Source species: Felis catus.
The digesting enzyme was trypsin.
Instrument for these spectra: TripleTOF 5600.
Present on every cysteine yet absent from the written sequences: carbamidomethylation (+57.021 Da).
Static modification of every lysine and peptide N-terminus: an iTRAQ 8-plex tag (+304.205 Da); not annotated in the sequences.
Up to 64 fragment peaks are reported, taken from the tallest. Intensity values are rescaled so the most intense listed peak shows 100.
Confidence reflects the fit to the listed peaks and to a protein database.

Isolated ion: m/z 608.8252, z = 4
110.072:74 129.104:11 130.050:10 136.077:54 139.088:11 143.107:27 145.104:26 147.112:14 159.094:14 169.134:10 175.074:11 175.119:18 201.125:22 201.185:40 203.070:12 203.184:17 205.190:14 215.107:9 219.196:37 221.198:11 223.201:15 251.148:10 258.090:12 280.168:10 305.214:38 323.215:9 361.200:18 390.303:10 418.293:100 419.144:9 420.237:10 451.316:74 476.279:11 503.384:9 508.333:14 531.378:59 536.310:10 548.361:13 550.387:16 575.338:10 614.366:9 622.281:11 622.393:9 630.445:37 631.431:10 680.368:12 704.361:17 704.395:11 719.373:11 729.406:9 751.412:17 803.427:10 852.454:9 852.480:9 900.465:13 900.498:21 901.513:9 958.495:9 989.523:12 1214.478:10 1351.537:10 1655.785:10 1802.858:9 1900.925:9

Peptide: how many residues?
Number of residues: 17.

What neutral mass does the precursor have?
2431.272 Da, obtained as 4 × (m/z − 1.00728).

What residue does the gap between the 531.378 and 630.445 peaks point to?
The residue mass of valine (V) is 99.068, which matches the gap of 99.067.

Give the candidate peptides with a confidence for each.
LLVFTSDDTFHTAGDGK, secure

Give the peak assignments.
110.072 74 H immonium
129.104 11 none
130.050 10 none
136.077 54 none
139.088 11 none
143.107 27 none
145.104 26 none
147.112 14 none
159.094 14 none
169.134 10 none
175.074 11 none
175.119 18 none
201.125 22 none
201.185 40 none
203.070 12 none
203.184 17 none
205.190 14 none
215.107 9 none
219.196 37 none
221.198 11 none
223.201 15 none
251.148 10 none
258.090 12 none
280.168 10 none
305.214 38 tag ion
323.215 9 none
361.200 18 none
390.303 10 a(1)
418.293 100 b(1)
419.144 9 none
420.237 10 none
451.316 74 y(1)
476.279 11 none
503.384 9 a(2)
508.333 14 y(2)
531.378 59 b(2)
536.310 10 none
548.361 13 none
550.387 16 none
575.338 10 none
614.366 9 none
622.281 11 none
622.393 9 none
630.445 37 b(3)
631.431 10 none
680.368 12 none
704.361 17 none
704.395 11 none
719.373 11 none
729.406 9 none
751.412 17 y(5)
803.427 10 none
852.454 9 none
852.480 9 y(6)
900.465 13 none
900.498 21 none
901.513 9 none
958.495 9 none
989.523 12 y(7)
1214.478 10 none
1351.537 10 none
1655.785 10 y(13)
1802.858 9 y(14)
1900.925 9 none